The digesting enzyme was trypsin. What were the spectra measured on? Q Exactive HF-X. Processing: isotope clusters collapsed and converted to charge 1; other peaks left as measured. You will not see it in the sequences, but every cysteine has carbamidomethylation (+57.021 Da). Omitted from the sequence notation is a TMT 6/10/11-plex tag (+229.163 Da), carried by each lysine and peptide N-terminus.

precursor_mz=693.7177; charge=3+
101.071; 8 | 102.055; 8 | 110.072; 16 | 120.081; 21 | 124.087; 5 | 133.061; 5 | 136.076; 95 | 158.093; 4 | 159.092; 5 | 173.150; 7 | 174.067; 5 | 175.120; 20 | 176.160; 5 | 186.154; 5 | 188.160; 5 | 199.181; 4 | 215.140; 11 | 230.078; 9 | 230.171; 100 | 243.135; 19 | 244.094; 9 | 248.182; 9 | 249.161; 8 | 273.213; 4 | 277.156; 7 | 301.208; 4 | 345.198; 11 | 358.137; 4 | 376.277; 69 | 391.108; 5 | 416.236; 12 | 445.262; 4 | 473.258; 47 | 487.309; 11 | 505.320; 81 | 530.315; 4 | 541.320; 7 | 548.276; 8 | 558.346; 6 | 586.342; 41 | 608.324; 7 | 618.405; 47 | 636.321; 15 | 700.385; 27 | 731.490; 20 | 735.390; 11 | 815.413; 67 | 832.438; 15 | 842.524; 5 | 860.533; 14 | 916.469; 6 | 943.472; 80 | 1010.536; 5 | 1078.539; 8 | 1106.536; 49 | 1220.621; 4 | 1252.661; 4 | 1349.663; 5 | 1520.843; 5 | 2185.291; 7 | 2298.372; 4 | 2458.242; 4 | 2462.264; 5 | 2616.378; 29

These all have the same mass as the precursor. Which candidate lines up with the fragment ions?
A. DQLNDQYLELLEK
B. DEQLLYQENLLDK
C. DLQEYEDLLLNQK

The answer is DQLNDQYLELLEK, option A. Matched b and y ions per candidate: 13 for A, 2 for B and 3 for C.

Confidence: secure, 99%
Peaks accounted for:
230.171 intact tag
136.076 Y immonium
505.320 y2
943.472 b6
376.277 y1
815.413 b5
1106.536 b7
473.258 b2
618.405 y3
586.342 b3
700.385 b4
731.490 y4
243.135 int(LE)
860.533 y5
487.309 y6(2+)
215.140 int(LE-CO)
345.198 b1
244.094 int(DQ)
230.078 int(ND)
249.161 int(YL-CO)
102.055 E immonium
101.071 Q immonium
1078.539 a7
277.156 int(YL)
558.346 a3
842.524 y5-H2O
358.137 int(NDQ)
445.262 a2